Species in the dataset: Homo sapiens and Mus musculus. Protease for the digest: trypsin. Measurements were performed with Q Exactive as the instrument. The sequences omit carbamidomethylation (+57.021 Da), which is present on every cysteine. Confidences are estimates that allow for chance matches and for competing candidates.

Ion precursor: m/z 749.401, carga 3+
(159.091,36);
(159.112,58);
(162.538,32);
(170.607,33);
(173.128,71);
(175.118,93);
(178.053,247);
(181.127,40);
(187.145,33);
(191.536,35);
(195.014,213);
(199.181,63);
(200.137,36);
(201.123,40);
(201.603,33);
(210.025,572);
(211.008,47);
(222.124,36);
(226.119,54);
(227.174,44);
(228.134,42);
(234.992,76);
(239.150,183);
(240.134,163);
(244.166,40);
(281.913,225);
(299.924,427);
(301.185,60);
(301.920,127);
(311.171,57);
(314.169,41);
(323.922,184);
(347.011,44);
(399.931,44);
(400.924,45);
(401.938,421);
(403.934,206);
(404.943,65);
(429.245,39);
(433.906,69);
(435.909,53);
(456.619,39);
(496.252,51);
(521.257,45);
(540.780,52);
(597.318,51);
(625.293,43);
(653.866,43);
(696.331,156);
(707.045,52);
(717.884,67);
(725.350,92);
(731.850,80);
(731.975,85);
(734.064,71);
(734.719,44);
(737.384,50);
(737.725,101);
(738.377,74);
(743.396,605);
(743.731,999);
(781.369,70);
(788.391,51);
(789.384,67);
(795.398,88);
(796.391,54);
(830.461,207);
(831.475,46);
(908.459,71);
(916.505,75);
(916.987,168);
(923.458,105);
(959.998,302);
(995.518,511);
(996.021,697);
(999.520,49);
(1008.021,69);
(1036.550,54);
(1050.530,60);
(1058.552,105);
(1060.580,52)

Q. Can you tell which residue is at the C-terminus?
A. Arginine [R].

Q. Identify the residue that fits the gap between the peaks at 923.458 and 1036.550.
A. The peaks are 113.092 apart, matching leucine or isoleucine (L/I) with residue mass 113.084.

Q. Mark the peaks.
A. 743.731 precursor-17^3, 996.021 y19^2 M+1, 743.396 precursor-18^3, 995.518 y19^2, 959.998 y18^2, 830.461 y15^2, 239.150 b2-18, 240.134 b2-17, 696.331 y6, 923.458 y8, 175.118 y1, 795.398 y7, 717.884 b14-17^2, 311.171 b3-17, 1036.550 y9, 540.780 b11-17^2, 496.252 y4, 597.318 b12-17^2, 653.866 b13-17^2, 625.293 y5

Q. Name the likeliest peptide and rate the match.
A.
1) QKASGDSARPVLLQVAESAYR - 0.99

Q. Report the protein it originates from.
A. Electrogenic aspartate/glutamate antiporter SLC25A13, mitochondrial (SLC25A13, Q9UJS0, Homo sapiens), residues 311 to 331.

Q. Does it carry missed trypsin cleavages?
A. n = 1; after K2.

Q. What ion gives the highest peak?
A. Assignment for m/z 743.731: precursor-17^3, i.e. the whole peptide after loss of ammonia.

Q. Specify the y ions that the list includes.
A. y1, y4, y5, y6, y7, y8, y9, y15, y18 and y19.